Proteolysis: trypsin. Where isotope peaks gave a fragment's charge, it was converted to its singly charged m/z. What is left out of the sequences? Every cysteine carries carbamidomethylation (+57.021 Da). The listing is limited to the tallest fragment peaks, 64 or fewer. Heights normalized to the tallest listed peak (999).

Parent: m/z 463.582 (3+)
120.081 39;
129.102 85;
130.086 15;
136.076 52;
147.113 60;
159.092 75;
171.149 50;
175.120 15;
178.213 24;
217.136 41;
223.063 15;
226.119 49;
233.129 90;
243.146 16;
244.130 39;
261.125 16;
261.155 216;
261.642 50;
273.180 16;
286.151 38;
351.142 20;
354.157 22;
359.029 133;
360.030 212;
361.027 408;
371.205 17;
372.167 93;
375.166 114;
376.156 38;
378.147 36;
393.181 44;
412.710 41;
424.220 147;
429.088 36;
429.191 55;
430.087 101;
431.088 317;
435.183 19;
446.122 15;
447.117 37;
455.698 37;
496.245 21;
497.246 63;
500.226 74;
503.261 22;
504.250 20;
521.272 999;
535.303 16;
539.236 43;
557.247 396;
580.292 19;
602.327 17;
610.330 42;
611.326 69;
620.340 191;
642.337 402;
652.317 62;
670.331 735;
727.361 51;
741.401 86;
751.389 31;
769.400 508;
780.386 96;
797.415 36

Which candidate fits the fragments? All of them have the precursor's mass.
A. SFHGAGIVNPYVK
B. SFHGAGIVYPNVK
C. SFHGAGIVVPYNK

The answer is C.

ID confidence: confident
Annotation:
- Imm-F, 120.081
- y1-H2O, 129.102
- y1-NH3, 130.086
- Imm-Y, 136.076
- y1, 147.113
- internal PY-CO, 233.129
- y2-H2O, 243.146
- y2-NH3, 244.130
- internal PY, 261.125
- y2, 261.155
- b3-H2O, 354.157
- b3, 372.167
- internal PYN, 375.166
- y3, 424.220
- b4, 429.191
- b5, 500.226
- y4-H2O, 503.261
- y4-NH3, 504.250
- y4, 521.272
- b6-H2O, 539.236
- b6, 557.247
- y5, 620.340
- a7, 642.337
- b7-H2O, 652.317
- b7, 670.331
- a8, 741.401
- b8-H2O, 751.389
- b8, 769.400